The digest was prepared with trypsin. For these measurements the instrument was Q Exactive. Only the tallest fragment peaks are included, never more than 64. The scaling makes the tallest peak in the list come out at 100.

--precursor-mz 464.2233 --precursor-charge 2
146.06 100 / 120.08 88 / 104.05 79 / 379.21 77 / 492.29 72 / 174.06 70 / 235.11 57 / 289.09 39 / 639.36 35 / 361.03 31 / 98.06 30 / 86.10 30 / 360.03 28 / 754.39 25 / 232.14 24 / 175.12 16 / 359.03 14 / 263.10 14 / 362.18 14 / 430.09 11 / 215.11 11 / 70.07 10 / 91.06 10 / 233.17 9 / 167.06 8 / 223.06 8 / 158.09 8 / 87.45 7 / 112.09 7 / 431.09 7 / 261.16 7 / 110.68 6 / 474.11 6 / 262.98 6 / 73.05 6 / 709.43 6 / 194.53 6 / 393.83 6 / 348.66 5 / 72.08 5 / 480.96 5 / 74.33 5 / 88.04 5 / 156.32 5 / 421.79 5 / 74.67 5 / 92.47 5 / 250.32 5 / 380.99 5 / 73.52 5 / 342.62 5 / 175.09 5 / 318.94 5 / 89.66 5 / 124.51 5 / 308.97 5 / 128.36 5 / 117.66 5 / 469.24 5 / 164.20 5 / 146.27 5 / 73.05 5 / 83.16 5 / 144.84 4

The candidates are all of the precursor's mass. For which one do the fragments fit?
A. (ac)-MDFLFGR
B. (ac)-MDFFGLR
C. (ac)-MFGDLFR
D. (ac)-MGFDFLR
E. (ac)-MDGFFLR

Which one? A, (ac)-MDFLFGR.

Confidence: 0.99
Fragment annotation: 146.06 [a1], 120.08 [immonium F], 104.05 [immonium M], 379.21 [y3], 492.29 [y4], 174.06 [b1], 235.11 [int(DF-28)], 289.09 [b2], 639.36 [y5], 86.10 [immonium L/I], 754.39 [y6], 232.14 [y2], 175.12 [y1], 263.10 [int(DF)], 362.18 [y3-17], 215.11 [y2-17], 233.17 [int(FL-28)], 158.09 [y1-17], 112.09 [immonium R-17], 261.16 [int(FL)], 88.04 [immonium D]